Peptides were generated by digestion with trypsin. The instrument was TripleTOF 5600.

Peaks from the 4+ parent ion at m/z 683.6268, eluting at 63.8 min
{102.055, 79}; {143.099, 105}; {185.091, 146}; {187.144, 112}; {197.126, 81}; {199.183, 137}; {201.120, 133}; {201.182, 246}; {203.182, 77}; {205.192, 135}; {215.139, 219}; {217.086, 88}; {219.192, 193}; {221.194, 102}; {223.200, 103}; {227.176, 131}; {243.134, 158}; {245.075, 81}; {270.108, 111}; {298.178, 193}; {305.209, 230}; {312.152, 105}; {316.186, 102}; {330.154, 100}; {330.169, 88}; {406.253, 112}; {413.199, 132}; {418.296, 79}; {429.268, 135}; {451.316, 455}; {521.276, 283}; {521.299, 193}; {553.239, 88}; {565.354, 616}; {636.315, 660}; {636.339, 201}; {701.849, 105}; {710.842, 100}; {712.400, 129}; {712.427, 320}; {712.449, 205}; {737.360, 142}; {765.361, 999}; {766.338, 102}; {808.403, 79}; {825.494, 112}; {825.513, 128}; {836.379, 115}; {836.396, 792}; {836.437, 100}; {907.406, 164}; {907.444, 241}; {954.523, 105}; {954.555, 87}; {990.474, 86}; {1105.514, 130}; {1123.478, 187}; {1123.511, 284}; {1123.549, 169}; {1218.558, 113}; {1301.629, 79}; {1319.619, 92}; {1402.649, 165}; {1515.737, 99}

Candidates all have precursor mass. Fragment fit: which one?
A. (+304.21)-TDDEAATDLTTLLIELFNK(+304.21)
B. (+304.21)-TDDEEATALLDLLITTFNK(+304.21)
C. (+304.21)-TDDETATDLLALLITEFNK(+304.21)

It's A: (+304.21)-TDDEAATDLTTLLIELFNK(+304.21). For the b and y ions, the match counts are 11 for A, 6 for B and 6 for C.

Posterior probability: 99%
Peak identities: 765.361: b4, 836.396: b5, 636.315: b3, 565.354: y2, 451.316: y1, 712.427: y3, 1123.511: b8, 907.444: b6, 215.139: int(LT), 298.178: int(LTT-H2O), 243.134: int(IE), 737.360: a4, 429.268: int(LTTL), 227.176: int(LL), 1105.514: b8-H2O, 825.513: y4, 1218.558: b9-H2O, 406.253: b1, 187.144: int(LT-CO), 316.186: int(LTT), 1319.619: b10-H2O, 954.555: y5, 990.474: b7-H2O, 245.075: int(DE), 102.055: imm E, 808.403: a5